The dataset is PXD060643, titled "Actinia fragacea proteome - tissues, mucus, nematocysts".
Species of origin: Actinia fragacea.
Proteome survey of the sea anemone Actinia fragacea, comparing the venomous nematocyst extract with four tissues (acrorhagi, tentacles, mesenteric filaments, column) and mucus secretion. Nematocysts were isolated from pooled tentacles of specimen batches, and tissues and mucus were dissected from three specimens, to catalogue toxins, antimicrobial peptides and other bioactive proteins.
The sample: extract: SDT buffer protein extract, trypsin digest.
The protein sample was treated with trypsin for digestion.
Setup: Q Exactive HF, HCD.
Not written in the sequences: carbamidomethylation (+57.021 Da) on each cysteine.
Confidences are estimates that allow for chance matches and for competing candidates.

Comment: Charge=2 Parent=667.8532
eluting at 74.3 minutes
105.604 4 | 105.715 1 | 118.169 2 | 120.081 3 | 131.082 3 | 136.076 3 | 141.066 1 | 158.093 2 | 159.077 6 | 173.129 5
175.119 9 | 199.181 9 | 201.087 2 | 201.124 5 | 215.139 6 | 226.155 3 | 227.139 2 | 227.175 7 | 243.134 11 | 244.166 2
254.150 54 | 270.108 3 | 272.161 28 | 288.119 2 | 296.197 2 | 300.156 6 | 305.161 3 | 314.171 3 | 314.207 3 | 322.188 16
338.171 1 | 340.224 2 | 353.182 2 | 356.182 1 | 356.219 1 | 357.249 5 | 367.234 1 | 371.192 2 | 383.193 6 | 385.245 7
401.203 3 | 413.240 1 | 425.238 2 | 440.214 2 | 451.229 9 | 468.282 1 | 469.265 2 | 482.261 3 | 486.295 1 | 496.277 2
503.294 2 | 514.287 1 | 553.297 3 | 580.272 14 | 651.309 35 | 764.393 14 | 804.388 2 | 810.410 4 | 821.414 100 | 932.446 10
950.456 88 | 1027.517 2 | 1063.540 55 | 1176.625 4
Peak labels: 175.119 y1+ +R, 322.188 y2+ +F, 451.229 y3+ +E, 580.272 y4+ +E, 651.309 y5+ +A, 764.393 y6+ +L, 821.414 y7+ +G, 950.456 y8+ +E, 1063.540 y9+ +L, 1176.625 y10+ +I, 159.077 b2+ +AS, 272.161 b3+ +I, 385.245 b4+ +L, 514.287 b5+ +E, 158.093 y1-NH3+, 305.161 y2-NH3+, 804.388 y7-NH3+, 932.446 y8-H2O+, 141.066 b2-H2O+, 254.150 b3-H2O+, 367.234 b4-H2O+, 496.277 b5-H2O+, 553.297 b6-H2O+, 131.082 a2+, 244.166 a3+, 357.249 a4+, 486.295 a5+, 173.129 internal-SI-CO, 199.181 internal-IL-CO, 201.087 internal-AE, 201.124 internal-SI, 215.139 internal-LE-CO, 227.175 internal-IL, 243.134 internal-LE, 296.197 internal-SIL-H2O, 300.156 internal-LEG, 314.171 internal-LAE, 314.207 internal-SIL, 356.219 internal-ILE, 371.192 internal-EGLA, 413.240 internal-ILEG, 120.081 imm(F)
Suggested sequence: ASILEGLAEEFR
How sure: firm, 99%
Other possibilities: n/a
Modified residues: none | Molecular formula: C59H95N15O20 | Intensity explained: 91% | Backbone bonds with an ion: 10 of 11 | Order taken from the database: A1-S2